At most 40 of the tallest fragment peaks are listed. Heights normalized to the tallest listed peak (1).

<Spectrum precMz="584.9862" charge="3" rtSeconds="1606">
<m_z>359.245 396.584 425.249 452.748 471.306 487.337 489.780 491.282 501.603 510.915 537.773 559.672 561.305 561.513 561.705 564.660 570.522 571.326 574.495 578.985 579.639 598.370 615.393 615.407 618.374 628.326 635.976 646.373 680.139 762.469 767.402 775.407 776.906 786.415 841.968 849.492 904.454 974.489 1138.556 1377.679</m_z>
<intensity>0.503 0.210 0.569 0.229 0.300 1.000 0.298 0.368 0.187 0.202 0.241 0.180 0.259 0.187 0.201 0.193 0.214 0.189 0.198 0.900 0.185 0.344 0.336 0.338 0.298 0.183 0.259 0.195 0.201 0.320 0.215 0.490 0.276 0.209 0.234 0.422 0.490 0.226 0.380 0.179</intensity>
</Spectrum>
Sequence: AIGRTFEESFQKALR - 0.99
Precursor mass error: +2.8 ppm; Matched intensity: 56%; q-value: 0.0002; From protein: Carbamoyl-phosphate synthase [ammonia], mitochondrial (Cps1, Q8C196); Position in protein: 800-814
Labelled peaks: 487.34: y4, 578.99: precursor-H2O+++, 425.25: y7++, 359.25: y3, 775.41: b7, 904.45: b8, 849.49: y7, 1138.56: b10, 598.37: y5-NH3, 615.39: y5, 762.47: y6, 489.78: y8++, 618.37: a6, 561.31: y14+++, 646.37: b6, 1377.68: b12-NH3

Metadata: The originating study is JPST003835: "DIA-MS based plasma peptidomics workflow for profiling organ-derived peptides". The sample was sourced from Mus musculus. Recorded for this sample: material: liver; extract: endogenous peptide extract. Digestion protocol: none (no protease). For these measurements the instrument was timsTOF HT.